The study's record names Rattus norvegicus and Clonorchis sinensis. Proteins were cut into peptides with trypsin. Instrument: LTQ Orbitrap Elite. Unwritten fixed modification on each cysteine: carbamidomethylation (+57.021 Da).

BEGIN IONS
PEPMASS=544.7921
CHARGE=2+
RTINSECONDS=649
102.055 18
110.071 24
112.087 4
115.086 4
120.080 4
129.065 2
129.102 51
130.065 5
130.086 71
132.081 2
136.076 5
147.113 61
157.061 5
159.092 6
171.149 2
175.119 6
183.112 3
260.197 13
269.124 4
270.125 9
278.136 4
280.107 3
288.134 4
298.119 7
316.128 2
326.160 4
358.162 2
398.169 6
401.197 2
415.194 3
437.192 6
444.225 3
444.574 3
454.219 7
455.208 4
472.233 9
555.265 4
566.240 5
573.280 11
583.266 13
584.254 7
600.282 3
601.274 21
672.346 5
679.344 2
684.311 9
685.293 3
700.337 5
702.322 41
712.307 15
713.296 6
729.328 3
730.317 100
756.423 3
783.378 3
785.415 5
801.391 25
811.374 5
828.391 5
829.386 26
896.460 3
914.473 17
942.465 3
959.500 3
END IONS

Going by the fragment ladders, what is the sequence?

The precursor is at m/z 544.7921, its charge is 2+, and its neutral mass is 1087.570 Da.

b series, reading in from the N-terminus, initial value a proton (1.007):
b2 316.128: +315.121 = a gap, perhaps E + W
b3 472.233: +156.105 = R
b4 601.274: +129.041 = E
b5 730.317: +129.043 = E
b6 829.386: +99.069 = V
b7 942.465: +113.079 = L/I
Gap from the last b ion to MH+ - H2O: 128.10 = K

So far the sequence reads <gap 315.121>REEVLK, with masses in place of the unread parts. Leu and Ile weigh the same, so both are written L.

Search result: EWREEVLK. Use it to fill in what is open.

315.121 Da is EW, whose residues add up to 315.122.
Its calculated mass is 1087.566 Da, and the precursor gives 1087.570.

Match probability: 99%
Ion assignments:
a1	102.055
R-NH3 immonium	112.087
y1-H2O	129.102
y1-NH3	130.086
y1	147.113
W immonium	159.092
y2	260.197
a2	288.134
b2-H2O	298.119
b2	316.128
internal EEV	358.162
b6++	415.194
b3-H2O	454.219
b3-NH3	455.208
b3	472.233
a4	573.280
b4-H2O	583.266
b4-NH3	584.254
b4	601.274
a5	702.322
b5-H2O	712.307
b5-NH3	713.296
b5	730.317
y6-NH3	756.423
a6	801.391
b6-H2O	811.374
b6	829.386
a7	914.473
b7	942.465